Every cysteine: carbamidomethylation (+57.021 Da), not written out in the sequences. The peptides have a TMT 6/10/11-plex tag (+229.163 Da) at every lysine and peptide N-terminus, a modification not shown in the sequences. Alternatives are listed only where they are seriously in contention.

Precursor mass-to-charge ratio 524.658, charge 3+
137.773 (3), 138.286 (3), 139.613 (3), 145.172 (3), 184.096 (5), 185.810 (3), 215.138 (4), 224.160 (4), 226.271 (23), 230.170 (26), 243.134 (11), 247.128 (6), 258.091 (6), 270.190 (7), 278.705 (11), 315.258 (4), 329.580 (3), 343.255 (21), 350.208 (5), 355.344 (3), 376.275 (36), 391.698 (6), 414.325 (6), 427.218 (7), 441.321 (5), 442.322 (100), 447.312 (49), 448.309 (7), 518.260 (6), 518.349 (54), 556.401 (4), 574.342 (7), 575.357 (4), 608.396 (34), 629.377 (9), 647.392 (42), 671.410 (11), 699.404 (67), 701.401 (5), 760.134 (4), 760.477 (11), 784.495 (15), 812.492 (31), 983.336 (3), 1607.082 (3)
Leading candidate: LVPCILEAAK
Confidence: confident, 99%
Other possibilities: none close
PTMs: only the fixed ones
Elemental formula: C66[13C]8H128N14[15N]2O18S
Matched intensity: 75%
Bonds covered: 8 of 9
Protein: Protein SAAL1 (SAAL1, Q96ER3)
Protein's organism: Homo sapiens
Neutral mass: 1570.952 Da
Stretches of unproven order: P3-C4
Fragment ions: 215.138 is internal LE-CO, 224.160 is y2++, 230.170 is cleaved tag, 243.134 is internal LE, 258.091 is internal PC, 315.258 is a1, 343.255 is b1, 376.275 is y1, 414.325 is a2, 442.322 is b2, 447.312 is y2, 518.349 is y3, 629.377 is y4-H2O, 647.392 is y4, 671.410 is a4, 699.404 is b4, 760.477 is y5, 784.495 is a5, 812.492 is b5

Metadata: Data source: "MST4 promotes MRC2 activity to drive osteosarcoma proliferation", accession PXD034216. Sample organism: Homo sapiens. The sample: strain: SaOS-2; material: osteosarcoma cells; tmt mix: MST4 overexpression and empty vector control, three replicates each. Cleaved with trypsin. The fragmentation method was HCD, and the measurements were made on Orbitrap Fusion.